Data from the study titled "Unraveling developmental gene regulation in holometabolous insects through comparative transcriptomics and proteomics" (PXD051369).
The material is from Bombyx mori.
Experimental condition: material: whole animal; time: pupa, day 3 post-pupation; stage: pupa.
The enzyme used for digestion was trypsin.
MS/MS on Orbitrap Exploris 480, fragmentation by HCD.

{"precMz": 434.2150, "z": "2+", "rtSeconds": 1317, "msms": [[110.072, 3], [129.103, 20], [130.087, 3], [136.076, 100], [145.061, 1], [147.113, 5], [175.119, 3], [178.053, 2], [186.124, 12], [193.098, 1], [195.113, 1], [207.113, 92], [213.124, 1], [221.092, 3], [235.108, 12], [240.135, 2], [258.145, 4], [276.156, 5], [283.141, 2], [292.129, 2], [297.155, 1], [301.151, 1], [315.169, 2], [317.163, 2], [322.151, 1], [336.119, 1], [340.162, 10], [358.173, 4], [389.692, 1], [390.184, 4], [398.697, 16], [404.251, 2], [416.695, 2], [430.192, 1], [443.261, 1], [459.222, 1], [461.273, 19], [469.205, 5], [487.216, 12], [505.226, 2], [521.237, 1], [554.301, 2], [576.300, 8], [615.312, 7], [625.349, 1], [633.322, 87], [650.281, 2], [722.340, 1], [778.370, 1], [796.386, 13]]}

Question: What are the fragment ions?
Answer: 147.113 y1, 276.156 y2, 404.251 y3, 461.273 y4, 576.300 y5, 633.322 y6, 317.163 y6²⁺, 796.386 y7, 398.697 y7²⁺, 235.108 b2, 292.129 b3, 129.103 y1-H2O, 130.087 y1-NH3, 258.145 y2-H2O, 443.261 y4-H2O, 615.312 y6-H2O, 778.370 y7-H2O, 389.692 y7-H2O²⁺, 390.184 y7-NH3²⁺, 207.113 a2, 186.124 int GK, 193.098 int YG-CO, 221.092 int YG, 297.155 int GKE-H2O, 301.151 int DGK, 315.169 int GKE, 336.119 int YGD, 358.173 int GDGK, 430.192 int DGKE, 136.076 imm(Y)

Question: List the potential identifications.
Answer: AYGDGKEK
Certainty: 0.99
Alternatives: none close